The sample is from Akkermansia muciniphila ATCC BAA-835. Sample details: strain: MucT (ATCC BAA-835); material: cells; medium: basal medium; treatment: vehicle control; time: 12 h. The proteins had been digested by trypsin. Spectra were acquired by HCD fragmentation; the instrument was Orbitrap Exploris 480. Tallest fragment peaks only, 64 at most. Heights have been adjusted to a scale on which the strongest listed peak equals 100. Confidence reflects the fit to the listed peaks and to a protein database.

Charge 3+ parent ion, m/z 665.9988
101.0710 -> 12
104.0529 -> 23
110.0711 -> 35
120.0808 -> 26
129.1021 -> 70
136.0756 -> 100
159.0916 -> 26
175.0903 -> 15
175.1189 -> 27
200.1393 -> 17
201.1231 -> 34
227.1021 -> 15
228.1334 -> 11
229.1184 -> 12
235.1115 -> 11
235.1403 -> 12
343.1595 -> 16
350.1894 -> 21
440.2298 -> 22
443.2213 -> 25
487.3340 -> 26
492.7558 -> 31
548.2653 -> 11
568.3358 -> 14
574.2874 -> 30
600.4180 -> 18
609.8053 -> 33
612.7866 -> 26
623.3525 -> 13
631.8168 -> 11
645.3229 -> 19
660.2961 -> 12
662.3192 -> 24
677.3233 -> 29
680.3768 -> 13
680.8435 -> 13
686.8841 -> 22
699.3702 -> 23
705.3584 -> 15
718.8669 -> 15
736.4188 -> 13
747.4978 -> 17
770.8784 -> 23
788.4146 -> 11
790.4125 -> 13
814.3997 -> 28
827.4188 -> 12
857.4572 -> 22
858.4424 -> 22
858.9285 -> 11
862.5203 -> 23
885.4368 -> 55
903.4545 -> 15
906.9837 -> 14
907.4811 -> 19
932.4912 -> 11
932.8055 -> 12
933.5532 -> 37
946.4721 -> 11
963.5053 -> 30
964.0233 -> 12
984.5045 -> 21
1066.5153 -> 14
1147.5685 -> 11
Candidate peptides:
1. DLNIMFSQEKLPEEFR 0.99
Theoretical neutral mass: 1994.9772 Da | Error: -1.3 ppm | Share of listed intensity explained: 19% | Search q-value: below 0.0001 | From protein: Verru_Chthon cassette protein A (Amuc_0172, B2ULX2) | Location: 326-341 | Species: Akkermansia muciniphila | Neutral mass: 1994.975 Da
Assignments: 101.0710: immonium Q, 104.0529: immonium M, 120.0808: immonium F, 175.1189: y1, 201.1231: a2, 229.1184: b2, 343.1595: b3, 631.8168: y10^2, 660.2961: y5-NH3, 677.3233: y5, 705.3584: y11^2, 770.8784: y12^2, 790.4125: y6, 827.4188: y13^2
Probably co-isolated: APLNQVGPEGVADFLAIRK, charge 3, m/z 665.71; its peaks: 487.3340: y4, 600.4180: y5, 623.3525: b6, 680.3768: b7, 862.5203: y7, 933.5532: y8